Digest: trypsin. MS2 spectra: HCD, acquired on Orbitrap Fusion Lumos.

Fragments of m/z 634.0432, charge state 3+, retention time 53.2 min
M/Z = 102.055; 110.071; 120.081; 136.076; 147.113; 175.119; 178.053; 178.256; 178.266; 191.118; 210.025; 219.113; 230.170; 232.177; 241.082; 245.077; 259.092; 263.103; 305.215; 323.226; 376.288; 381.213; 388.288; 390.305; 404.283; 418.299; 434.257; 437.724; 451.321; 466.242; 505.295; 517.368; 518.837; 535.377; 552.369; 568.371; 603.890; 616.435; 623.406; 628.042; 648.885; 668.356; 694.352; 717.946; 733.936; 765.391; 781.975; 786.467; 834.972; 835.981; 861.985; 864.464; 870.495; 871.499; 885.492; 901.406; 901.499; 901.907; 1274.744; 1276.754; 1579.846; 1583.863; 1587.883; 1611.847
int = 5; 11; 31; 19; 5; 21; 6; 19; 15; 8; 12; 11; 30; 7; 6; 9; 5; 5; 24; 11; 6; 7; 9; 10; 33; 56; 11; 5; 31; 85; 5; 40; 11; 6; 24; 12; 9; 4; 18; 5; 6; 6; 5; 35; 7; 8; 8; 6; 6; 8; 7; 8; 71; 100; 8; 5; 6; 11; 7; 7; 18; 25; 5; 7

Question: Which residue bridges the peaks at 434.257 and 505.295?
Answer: That is a gap of 71.038, so it matches alanine (A) (residue mass 71.037).

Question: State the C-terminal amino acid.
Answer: It is arginine (R).

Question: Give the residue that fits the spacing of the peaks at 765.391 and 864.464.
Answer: The two peaks differ by 99.073; this matches valine (V), residue mass 99.068.

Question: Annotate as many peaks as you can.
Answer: 175.119 -> y1 +R, 466.242 -> y4 +AGY, 694.352 -> y6 +ID, 765.391 -> y7 +A, 864.464 -> y8 +V, 648.885 -> y9 2+ +K(tmtpro), 733.936 -> y11 2+ +AV, 434.257 -> b1 +(tmtpro)-E, 505.295 -> b2 +A, 518.837 -> b4 2+ +VK(tmtpro), 568.371 -> b5 2+ +V, 603.890 -> b6 2+ +A, 717.946 -> b8 2+ +ID, 781.975 -> b10 2+ +AG, 628.042 -> precursor-H2O 3+, 102.055 -> immonium E, 136.076 -> immonium Y, 305.215 -> tag ion

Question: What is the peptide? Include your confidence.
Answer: (tmtpro)-EAVK(tmtpro)VAIDAGYR, 99%

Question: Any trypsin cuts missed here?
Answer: n = 1; after K4.